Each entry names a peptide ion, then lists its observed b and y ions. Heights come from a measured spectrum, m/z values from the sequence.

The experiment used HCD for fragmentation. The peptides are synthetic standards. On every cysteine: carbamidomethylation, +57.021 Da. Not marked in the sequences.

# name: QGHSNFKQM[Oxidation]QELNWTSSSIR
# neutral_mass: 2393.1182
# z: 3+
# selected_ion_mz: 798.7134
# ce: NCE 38
MZ | I [%] | label
175.119 | 63 | y(1)
288.203 | 8 | y(2)
323.146 | 23 | b(3)
375.235 | 6 | y(3)
462.267 | 20 | y(4)
532.280 | 4 | y(9)++
549.299 | 62 | y(5)
650.347 | 100 | y(6)
671.290 | 22 | b(6)
836.426 | 86 | y(7)
950.469 | 98 | y(8)
1063.553 | 49 | y(9)
1192.596 | 22 | y(10)
1320.654 | 15 | y(11)
//

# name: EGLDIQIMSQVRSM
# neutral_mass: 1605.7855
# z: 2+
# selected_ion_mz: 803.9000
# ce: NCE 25
MZ | I [%] | label
150.058 | 3 | y(1)
187.071 | 9 | b(2)
237.090 | 4 | y(2)
300.155 | 7 | b(3)
393.191 | 42 | y(3)
415.182 | 40 | b(4)
492.260 | 21 | y(4)
528.266 | 20 | b(5)
540.270 | 4 | y(9)++
596.812 | 4 | y(10)++
620.318 | 20 | y(5)
656.325 | 27 | b(6)
685.858 | 14 | b(12)++
707.350 | 62 | y(6)
710.868 | 3 | y(12)++
729.375 | 5 | b(13)++
769.409 | 23 | b(7)
838.391 | 100 | y(7)
900.450 | 10 | b(8)
951.475 | 68 | y(8)
987.482 | 3 | b(9)
1079.534 | 90 | y(9)
1115.540 | 4 | b(10)
1192.618 | 18 | y(10)
1214.609 | 6 | b(11)
1307.645 | 15 | y(11)
//

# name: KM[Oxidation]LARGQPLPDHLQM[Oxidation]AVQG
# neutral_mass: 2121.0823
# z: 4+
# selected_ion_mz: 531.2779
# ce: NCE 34
MZ | I [%] | label
195.114 | 1 | b(3)++
204.098 | 13 | y(2)
401.224 | 20 | b(7)++
449.750 | 8 | b(8)++
454.243 | 18 | b(12)+++
491.938 | 13 | b(13)+++
506.292 | 10 | b(9)++
534.624 | 92 | b(14)+++
578.630 | 4 | y(16)+++
583.636 | 100 | b(15)+++
607.315 | 48 | b(16)+++
612.332 | 10 | b(11)++
640.338 | 3 | b(17)+++
680.861 | 19 | b(12)++
737.403 | 21 | b(13)++
801.433 | 8 | b(14)++
801.440 | 8 | b(7)
910.469 | 7 | b(16)++
1011.577 | 2 | b(9)
//

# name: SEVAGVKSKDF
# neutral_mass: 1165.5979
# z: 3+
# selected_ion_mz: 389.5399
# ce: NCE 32
MZ | I [%] | label
166.086 | 93 | y(1)
217.082 | 98 | b(2)
281.113 | 25 | y(2)
312.671 | 9 | y(5)++
316.150 | 6 | b(3)
362.205 | 13 | y(6)++
390.716 | 37 | y(7)++
409.208 | 46 | y(3)
426.235 | 88 | y(8)++
475.769 | 20 | y(9)++
496.240 | 57 | y(4)
501.267 | 12 | b(10)++
624.335 | 100 | y(5)
723.404 | 16 | y(6)
780.425 | 55 | y(7)
851.462 | 60 | y(8)
//

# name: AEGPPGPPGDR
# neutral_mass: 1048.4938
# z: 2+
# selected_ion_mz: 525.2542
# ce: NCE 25
MZ | I [%] | label
175.119 | 3 | y(1)
201.087 | 11 | b(2)
258.108 | 6 | b(3)
271.140 | 1 | y(5)++
347.167 | 1 | y(3)
348.177 | 7 | y(7)++
355.161 | 5 | b(4)
396.704 | 84 | y(8)++
425.214 | 100 | y(9)++
444.220 | 4 | y(4)
452.214 | 3 | b(5)
489.736 | 4 | y(10)++
509.235 | 7 | b(6)
541.273 | 18 | y(5)
598.294 | 13 | y(6)
606.288 | 1 | b(7)
695.347 | 55 | y(7)
703.341 | 1 | b(8)
760.362 | 1 | b(9)
792.400 | 5 | y(8)
849.421 | 21 | y(9)
875.389 | 1 | b(10)
978.464 | 1 | y(10)
//

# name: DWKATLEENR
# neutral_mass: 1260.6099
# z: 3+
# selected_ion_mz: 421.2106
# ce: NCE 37
MZ | I [%] | label
175.119 | 55 | y(1)
289.162 | 78 | y(2)
302.114 | 15 | b(2)
418.204 | 73 | y(3)
430.208 | 4 | b(3)
480.759 | 2 | y(8)++
501.246 | 21 | b(4)
547.247 | 100 | y(4)
602.293 | 17 | b(5)
660.331 | 16 | y(5)
715.377 | 3 | b(6)
761.379 | 12 | y(6)
832.416 | 17 | y(7)
//

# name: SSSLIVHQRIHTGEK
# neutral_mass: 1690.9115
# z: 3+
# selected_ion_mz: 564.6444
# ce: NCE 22
MZ | I [%] | label
147.113 | 5 | y(1)
175.071 | 24 | b(2)
262.103 | 7 | b(3)
375.187 | 11 | b(4)
420.738 | 2 | y(7)++
434.225 | 1 | y(4)
484.767 | 9 | y(8)++
488.271 | 5 | b(5)
504.783 | 2 | b(9)++
553.297 | 39 | y(9)++
571.283 | 2 | y(5)
587.340 | 2 | b(6)
602.831 | 58 | y(10)++
629.854 | 1 | b(11)++
659.373 | 74 | y(11)++
708.889 | 2 | b(13)++
715.915 | 34 | y(12)++
759.431 | 100 | y(13)++
802.947 | 11 | y(14)++
//

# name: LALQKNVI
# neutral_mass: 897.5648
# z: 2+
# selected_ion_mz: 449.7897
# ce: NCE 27
MZ | I [%] | label
132.102 | 48 | y(1)
185.128 | 100 | b(2)
231.170 | 8 | y(2)
298.213 | 9 | b(3)
301.187 | 1 | y(5)++
334.708 | 7 | b(6)++
345.213 | 2 | y(3)
357.729 | 36 | y(6)++
384.242 | 6 | b(7)++
393.248 | 4 | y(7)++
426.271 | 8 | b(4)
473.308 | 45 | y(4)
554.366 | 10 | b(5)
601.367 | 40 | y(5)
668.409 | 52 | b(6)
714.451 | 66 | y(6)
767.477 | 39 | b(7)
785.488 | 44 | y(7)
//

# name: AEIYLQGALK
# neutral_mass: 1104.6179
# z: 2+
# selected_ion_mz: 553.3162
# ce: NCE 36
MZ | I [%] | label
147.113 | 13 | y(1)
201.087 | 100 | b(2)
260.197 | 14 | y(2)
314.171 | 18 | b(3)
331.234 | 8 | y(3)
388.255 | 43 | y(4)
396.734 | 1 | y(7)++
477.234 | 3 | b(4)
516.314 | 29 | y(5)
629.398 | 66 | y(6)
792.461 | 86 | y(7)
905.545 | 35 | y(8)
1034.588 | 1 | y(9)
//

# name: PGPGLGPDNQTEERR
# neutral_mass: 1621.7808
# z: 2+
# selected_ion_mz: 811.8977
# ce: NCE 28
MZ | I [%] | label
175.119 | 44 | y(1)
331.220 | 25 | y(2)
422.240 | 19 | b(5)
460.263 | 15 | y(3)
466.731 | 12 | y(7)++
691.341 | 97 | b(8)
734.861 | 49 | y(13)++
763.371 | 25 | y(14)++
818.411 | 12 | y(6)
932.454 | 100 | y(7)
933.442 | 18 | b(10)
1144.534 | 10 | y(9)
1201.556 | 15 | y(10)
1292.575 | 21 | b(13)
1448.676 | 15 | b(14)
//

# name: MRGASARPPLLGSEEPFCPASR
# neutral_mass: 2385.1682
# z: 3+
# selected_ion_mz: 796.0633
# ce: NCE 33
MZ | I [%] | label
175.119 | 39 | y(1)
262.151 | 8 | y(2)
288.149 | 26 | b(2)
365.693 | 42 | b(7)++
414.219 | 12 | b(8)++
417.700 | 15 | y(7)++
430.241 | 38 | y(4)
519.287 | 8 | b(10)++
575.829 | 10 | b(11)++
590.259 | 13 | y(10)++
590.271 | 13 | y(5)
712.377 | 33 | b(14)++
730.378 | 9 | b(7)
737.340 | 14 | y(6)
776.899 | 70 | b(15)++
780.380 | 8 | y(14)++
828.906 | 25 | y(15)++
834.393 | 100 | y(7)
898.959 | 32 | b(17)++
963.435 | 22 | y(8)
978.975 | 9 | b(18)++
1050.021 | 54 | y(20)++
1092.478 | 8 | y(9)
1236.531 | 25 | y(11)
1349.615 | 11 | y(12)
//

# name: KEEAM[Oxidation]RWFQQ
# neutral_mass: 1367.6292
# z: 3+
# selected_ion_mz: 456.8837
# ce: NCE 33
MZ | I [%] | label
147.076 | 100 | y(1)
258.145 | 14 | b(2)
275.135 | 2 | y(2)
381.184 | 21 | b(6)++
387.187 | 10 | b(3)
422.203 | 2 | y(3)
458.225 | 8 | b(4)
474.224 | 23 | b(7)++
547.758 | 51 | b(8)++
611.787 | 31 | b(9)++
761.361 | 3 | b(6)
947.440 | 2 | b(7)
1094.509 | 7 | b(8)
//

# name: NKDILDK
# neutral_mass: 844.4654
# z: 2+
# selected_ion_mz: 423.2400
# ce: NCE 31
MZ | I [%] | label
147.113 | 78 | y(1)
243.145 | 13 | b(2)
262.140 | 81 | y(2)
358.172 | 21 | b(3)
366.219 | 28 | y(6)++
375.224 | 42 | y(3)
471.256 | 18 | b(4)
488.308 | 40 | y(4)
603.335 | 100 | y(5)
731.430 | 26 | y(6)
//

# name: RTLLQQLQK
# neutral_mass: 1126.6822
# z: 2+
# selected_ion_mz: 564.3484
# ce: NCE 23
MZ | I [%] | label
147.113 | 63 | y(1)
275.171 | 37 | y(2)
306.695 | 9 | b(5)++
370.724 | 29 | b(6)++
371.240 | 10 | b(3)
388.255 | 21 | y(3)
427.266 | 29 | b(7)++
484.324 | 27 | b(4)
491.296 | 11 | b(8)++
516.314 | 12 | y(4)
612.383 | 37 | b(5)
644.373 | 10 | y(5)
740.441 | 66 | b(6)
757.457 | 4 | y(6)
853.525 | 100 | b(7)
870.541 | 5 | y(7)
971.588 | 6 | y(8)
981.584 | 81 | b(8)
//